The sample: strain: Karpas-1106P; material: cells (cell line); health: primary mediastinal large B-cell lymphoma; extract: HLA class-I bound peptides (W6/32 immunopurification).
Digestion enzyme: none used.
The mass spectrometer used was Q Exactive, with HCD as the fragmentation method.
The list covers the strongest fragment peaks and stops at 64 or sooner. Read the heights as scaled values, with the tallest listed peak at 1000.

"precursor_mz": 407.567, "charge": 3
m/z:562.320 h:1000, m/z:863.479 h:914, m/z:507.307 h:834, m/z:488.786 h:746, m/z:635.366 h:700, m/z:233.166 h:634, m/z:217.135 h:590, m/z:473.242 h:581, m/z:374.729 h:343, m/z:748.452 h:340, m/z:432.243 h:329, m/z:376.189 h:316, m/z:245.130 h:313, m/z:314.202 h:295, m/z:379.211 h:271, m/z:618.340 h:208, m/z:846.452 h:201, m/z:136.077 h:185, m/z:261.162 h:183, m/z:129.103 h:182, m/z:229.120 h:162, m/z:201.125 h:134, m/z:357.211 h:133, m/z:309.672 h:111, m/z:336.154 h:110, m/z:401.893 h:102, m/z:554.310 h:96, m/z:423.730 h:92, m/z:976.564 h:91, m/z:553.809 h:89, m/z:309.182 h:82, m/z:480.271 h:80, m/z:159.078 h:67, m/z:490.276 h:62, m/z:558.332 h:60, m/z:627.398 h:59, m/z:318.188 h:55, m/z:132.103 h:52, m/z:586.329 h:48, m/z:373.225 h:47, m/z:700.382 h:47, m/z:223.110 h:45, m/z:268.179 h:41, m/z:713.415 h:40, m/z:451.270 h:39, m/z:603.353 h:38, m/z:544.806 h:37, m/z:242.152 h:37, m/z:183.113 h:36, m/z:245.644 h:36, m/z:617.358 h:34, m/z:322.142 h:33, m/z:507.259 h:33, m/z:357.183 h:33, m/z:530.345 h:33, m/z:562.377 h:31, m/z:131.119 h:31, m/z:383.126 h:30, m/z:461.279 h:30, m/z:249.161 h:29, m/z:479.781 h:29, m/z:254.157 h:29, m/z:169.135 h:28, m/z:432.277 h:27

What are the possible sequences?
PFLDIQKRFG [0.99]

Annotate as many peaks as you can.
internal LD-CO at 201.13, a2 at 217.14, y2 at 223.11, internal LD at 229.12, internal FL-CO at 233.17, internal IQ at 242.15, b2 at 245.13, y4-NH3++ at 245.64, y4++ at 254.16, internal FL at 261.16, y5-NH3++ at 309.67, y5++ at 318.19, y6++ at 374.73, internal FLD at 376.19, y3 at 379.21, parent-NH3+++ at 401.89, y7-NH3++ at 423.73, y7++ at 432.24, internal KRF at 432.28, b4 at 473.24, y8-H2O++ at 479.78, y8-NH3++ at 480.27, y8++ at 488.79, y4-NH3 at 490.28, y4 at 507.31, y9-NH3++ at 553.81, y9-NH3++ isotope at 554.31, a5 at 558.33, y9++ at 562.32, b5 at 586.33, y5-NH3 at 618.34, y5 at 635.37, y6 at 748.45, y7-NH3 at 846.45, y7 at 863.48, y8 at 976.56

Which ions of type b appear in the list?
b2, b4 and b5.

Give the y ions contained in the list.
y2, y3, y4, y5, y6, y7, y8 and y9.

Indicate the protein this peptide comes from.
NADH dehydrogenase [ubiquinone] iron-sulfur protein 5 (NDUFS5, O43920), residues 2 to 11.